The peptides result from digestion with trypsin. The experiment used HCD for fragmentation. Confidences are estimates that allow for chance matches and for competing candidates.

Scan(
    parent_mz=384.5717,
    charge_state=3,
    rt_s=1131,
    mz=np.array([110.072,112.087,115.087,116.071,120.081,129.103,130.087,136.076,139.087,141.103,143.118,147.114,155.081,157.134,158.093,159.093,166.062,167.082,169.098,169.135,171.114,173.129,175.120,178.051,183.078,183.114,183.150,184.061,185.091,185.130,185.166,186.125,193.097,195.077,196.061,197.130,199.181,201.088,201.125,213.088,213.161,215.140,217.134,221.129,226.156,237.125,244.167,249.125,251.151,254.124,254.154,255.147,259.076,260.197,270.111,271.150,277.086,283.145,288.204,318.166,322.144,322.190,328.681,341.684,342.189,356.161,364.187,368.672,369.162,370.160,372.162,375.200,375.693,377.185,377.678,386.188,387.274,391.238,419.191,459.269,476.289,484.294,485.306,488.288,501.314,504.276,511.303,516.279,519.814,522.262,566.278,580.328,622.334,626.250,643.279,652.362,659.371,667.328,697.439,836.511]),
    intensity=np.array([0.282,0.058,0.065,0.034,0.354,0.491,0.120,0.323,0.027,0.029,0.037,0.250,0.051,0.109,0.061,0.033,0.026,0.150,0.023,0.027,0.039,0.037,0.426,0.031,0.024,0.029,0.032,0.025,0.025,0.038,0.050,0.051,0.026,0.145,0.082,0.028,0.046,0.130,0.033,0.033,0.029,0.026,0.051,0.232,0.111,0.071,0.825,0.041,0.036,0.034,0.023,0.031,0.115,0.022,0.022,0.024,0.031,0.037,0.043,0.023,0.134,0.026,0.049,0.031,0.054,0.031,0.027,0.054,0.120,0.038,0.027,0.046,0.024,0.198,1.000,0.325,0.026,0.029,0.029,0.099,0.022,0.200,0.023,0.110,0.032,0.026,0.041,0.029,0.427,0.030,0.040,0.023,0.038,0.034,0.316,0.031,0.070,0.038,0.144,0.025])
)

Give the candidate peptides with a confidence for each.
LANRPVNVLR
Confidence: very strong

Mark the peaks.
[(112.09, "imm(R-NH3)"), (157.13, "a2+"), (158.09, "y1-NH3+"), (175.12, "y1+"), (185.13, "b2+"), (288.20, "y2+"), (387.27, "y3+"), (484.29, "y8++"), (501.31, "y4+"), (511.30, "y9-NH3++"), (519.81, "y9++"), (697.44, "y6+"), (836.51, "y7-NH3+")]

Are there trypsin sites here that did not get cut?
None were missed.